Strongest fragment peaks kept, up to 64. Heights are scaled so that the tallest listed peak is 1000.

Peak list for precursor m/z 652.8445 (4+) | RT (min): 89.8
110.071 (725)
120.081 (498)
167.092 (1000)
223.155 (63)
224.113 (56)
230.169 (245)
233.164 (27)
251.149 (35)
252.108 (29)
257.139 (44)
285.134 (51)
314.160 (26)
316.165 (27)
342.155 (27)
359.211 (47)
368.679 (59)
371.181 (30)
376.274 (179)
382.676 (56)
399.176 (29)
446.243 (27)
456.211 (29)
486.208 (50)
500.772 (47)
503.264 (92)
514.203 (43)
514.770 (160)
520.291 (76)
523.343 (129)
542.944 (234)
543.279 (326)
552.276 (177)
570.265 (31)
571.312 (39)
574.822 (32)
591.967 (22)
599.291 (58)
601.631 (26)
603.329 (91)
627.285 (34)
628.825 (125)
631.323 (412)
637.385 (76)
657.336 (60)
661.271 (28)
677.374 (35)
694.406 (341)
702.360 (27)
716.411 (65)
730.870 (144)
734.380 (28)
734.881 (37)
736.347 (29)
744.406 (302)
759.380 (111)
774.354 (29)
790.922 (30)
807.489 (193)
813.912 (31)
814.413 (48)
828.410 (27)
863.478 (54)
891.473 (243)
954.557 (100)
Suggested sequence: [+229.1629]-ESGQLFHIDFGH[+57.0215]FLGNFK[+229.1629]
Assignment confidence: 0.85
Competing matches: other (0.15)
Chemical formula: C117[13C]8H180N28[15N]2O31 | Calculated monoisotopic mass: 2607.3640 Da | Precursor mass error: -5.8 ppm | Share of listed intensity explained: 67% | Measured neutral mass: 2607.349 Da | Residues whose order the peaks leave open: none
Ions assigned: 376.27 is y1 | 523.34 is y2 | 637.39 is y3 | 694.41 is y4 | 807.49 is y5 | 954.56 is y6 | 574.82 is y7++ | 603.33 is y8++ | 734.38 is y10++ | 790.92 is y11++ | 359.21 is b1 | 446.24 is b2 | 503.26 is b3 | 631.32 is b4 | 744.41 is b5 | 891.47 is b6 | 514.77 is b7++ | 571.31 is b8++ | 628.83 is b9++ | 702.36 is b10++ | 730.87 is b11++ | 552.28 is b12+++ | 677.37 is y4-NH3 | 716.41 is a5 | 863.48 is a6 | 223.16 is int. HI-CO | 224.11 is int. GH[+57.0215]-CO | 251.15 is int. HI | 252.11 is int. GH[+57.0215] | 257.14 is int. FH-CO | 285.13 is int. FH | 314.16 is int. H[+57.0215]F-CO | 342.16 is int. H[+57.0215]F | 399.18 is int. FGH[+57.0215] | 514.20 is int. DFGH[+57.0215] | 110.07 is imm H | 120.08 is imm F | 230.17 is cleaved tag | 734.88 is y10++ iso1

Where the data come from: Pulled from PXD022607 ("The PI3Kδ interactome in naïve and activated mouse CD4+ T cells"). Source species: Mus musculus. enzyme=trypsin. Measured on Q Exactive Plus (HCD).